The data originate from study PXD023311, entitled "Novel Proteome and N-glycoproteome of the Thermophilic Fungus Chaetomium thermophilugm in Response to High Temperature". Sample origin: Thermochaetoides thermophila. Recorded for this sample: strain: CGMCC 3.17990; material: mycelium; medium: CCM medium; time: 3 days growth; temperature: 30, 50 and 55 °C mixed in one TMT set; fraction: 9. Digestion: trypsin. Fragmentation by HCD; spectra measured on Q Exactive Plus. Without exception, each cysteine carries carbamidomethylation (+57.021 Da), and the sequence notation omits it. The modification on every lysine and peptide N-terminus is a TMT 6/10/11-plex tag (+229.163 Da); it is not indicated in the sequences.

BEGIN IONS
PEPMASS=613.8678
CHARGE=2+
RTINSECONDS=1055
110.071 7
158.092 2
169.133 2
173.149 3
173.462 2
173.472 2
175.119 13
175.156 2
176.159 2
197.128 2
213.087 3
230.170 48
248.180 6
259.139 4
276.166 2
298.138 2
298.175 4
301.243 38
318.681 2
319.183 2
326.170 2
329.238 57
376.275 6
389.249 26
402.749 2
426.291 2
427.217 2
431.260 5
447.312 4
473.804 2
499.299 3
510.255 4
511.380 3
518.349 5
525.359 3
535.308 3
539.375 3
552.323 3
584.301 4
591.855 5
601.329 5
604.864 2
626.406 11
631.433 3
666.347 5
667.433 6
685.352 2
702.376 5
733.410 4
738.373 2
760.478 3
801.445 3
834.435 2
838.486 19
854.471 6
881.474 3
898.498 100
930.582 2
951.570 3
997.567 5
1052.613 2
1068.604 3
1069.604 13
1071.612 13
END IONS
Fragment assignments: y1-17 at 158.092, internal-PV-28 at 169.133, y1 at 175.119, internal-PV at 197.128, internal-PD at 213.087, whole tag at 230.170, y2-17 at 259.139, y2 at 276.166, internal-PVT at 298.175, a1 at 301.243, internal-PDI at 326.170, b1 at 329.238, y3 at 389.249, b2 at 426.291, internal-TPDI at 427.217, internal-PVTPD at 510.255, b3 at 525.359, y5-17 at 584.301, y5 at 601.329, precursor-18(2+) at 604.864, b4 at 626.406, y6-17 at 685.352, y6 at 702.376, y7 at 801.445, b6 at 838.486, y8-17 at 881.474, y8 at 898.498, b7 at 951.570, b8 at 1052.613
Suggested sequence: VPVTPDITR
Estimated confidence: secure
Chemical formula: C52[13C]4H96N13[15N]O16; Calculated mass: 1225.7233 Da; Precursor error: -1.9 ppm; Explained intensity: 73%; Bond coverage: 7 of 8; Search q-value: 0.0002; Source protein: Trehalose-6-phosphate synthase-like protein (CTHT_0049680, G0SBC0); Protein positions: 34-42; Precursor neutral mass: 1225.721 Da; Stretches of unproven order: P5-D6